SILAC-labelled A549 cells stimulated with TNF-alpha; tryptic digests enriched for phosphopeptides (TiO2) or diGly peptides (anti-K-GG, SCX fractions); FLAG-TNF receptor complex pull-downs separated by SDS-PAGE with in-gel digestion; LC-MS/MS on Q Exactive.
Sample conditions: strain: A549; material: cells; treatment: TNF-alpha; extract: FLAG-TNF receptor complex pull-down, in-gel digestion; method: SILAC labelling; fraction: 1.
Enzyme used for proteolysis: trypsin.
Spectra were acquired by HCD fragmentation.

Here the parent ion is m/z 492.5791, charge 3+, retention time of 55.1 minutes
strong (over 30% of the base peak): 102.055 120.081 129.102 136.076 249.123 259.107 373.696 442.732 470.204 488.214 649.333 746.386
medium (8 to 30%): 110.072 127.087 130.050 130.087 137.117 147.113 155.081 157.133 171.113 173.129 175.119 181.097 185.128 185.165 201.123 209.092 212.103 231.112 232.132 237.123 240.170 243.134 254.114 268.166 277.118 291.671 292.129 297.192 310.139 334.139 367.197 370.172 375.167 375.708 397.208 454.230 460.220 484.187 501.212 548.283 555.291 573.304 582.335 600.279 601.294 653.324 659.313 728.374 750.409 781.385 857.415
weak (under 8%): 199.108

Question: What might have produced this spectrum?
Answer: (+42.01)-AYGPGIEPTGNMVK (almost certain, 99%)

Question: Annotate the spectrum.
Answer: [(746.386, "y7"), (102.055, "imm(E)"), (488.214, "b5"), (136.076, "imm(Y)"), (373.696, "y7^2"), (649.333, "y6"), (129.102, "y1-H2O"), (259.107, "b2-H2O"), (470.204, "b5-H2O"), (249.123, "a2"), (147.113, "y1"), (212.103, "int(GPG)"), (155.081, "int(GP)"), (573.304, "a6"), (548.283, "y5"), (181.097, "int(PT-H2O)"), (277.118, "b2"), (857.415, "y8-H2O"), (728.374, "y7-H2O"), (601.294, "b6"), (397.208, "int(PGIE)"), (127.087, "int(GP-CO)"), (171.113, "int(GI)"), (130.087, "y1-NH3"), (334.139, "b3"), (501.212, "int(PTGNM)"), (460.220, "a5"), (375.167, "int(YGPG)"), (600.279, "int(PTGNMV)"), (370.172, "int(PTGN)"), (268.166, "int(PGI)"), (243.134, "int(IE)"), (199.108, "int(PT)")]

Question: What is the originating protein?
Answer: Filamin-A (FLNA, P21333), residues 286 to 299.

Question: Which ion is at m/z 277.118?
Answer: Identity of m/z 277.118: b2 - the first 2 residues (AY), charge 1+.